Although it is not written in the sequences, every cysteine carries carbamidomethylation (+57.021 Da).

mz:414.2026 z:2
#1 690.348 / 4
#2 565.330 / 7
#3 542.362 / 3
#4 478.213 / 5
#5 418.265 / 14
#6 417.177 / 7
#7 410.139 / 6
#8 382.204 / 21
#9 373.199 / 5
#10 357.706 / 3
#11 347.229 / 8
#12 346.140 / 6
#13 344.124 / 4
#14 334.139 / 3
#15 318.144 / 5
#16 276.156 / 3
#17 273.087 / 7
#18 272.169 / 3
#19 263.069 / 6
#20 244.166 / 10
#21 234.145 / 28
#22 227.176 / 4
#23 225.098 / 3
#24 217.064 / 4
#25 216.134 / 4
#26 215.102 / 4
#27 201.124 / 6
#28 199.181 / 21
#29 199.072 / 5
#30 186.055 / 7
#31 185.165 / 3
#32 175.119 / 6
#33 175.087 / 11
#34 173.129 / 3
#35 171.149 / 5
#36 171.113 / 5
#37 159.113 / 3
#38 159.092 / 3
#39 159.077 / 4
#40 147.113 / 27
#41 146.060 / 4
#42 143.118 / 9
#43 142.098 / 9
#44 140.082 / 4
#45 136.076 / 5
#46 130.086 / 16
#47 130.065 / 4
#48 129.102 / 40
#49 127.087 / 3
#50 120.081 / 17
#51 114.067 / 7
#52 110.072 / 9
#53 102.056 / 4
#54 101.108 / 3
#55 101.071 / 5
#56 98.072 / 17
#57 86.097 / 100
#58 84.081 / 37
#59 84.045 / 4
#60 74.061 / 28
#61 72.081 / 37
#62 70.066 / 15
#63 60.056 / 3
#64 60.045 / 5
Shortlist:
- M[+15.9949]DFALSK, 0.99
PTMs: oxidation on M1
Formula: C36H58N8O12S
Mass error: +1.4 ppm
From protein: Acyl-CoA dehydrogenase, C-terminal domain protein (ANACAC_00253, B0M9N1)
Observed mass: 826.391 Da
Order not fixed by the main ion series: M1-D2
Assignments: Imm-S at 60.045, Imm-K-NH3 at 84.081, Imm-L/I at 86.097, Imm-K at 101.108, Imm-F at 120.081, y1-H2O at 129.102, y1-NH3 at 130.086, y1 at 147.113, b2-CH4SO at 199.072, y4-NH3^2 at 201.124, y2-H2O at 216.134, y2 at 234.145, b2 at 263.069, int DFA at 334.139, b3-CH4SO at 346.140, y3 at 347.229, precursor-CH4SO^2 at 382.204, b3 at 410.139, b4-CH4SO at 417.177, y4 at 418.265, y5 at 565.330

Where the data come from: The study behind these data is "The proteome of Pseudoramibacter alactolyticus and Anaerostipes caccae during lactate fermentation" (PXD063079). The study covers Anaerostipes caccae and Pseudoramibacter alactolyticus. Recorded for this sample: material: cells; time: mid-exponential phase. The proteins were cleaved with trypsin. Fragmentation was carried out by HCD, with Q Exactive as the instrument.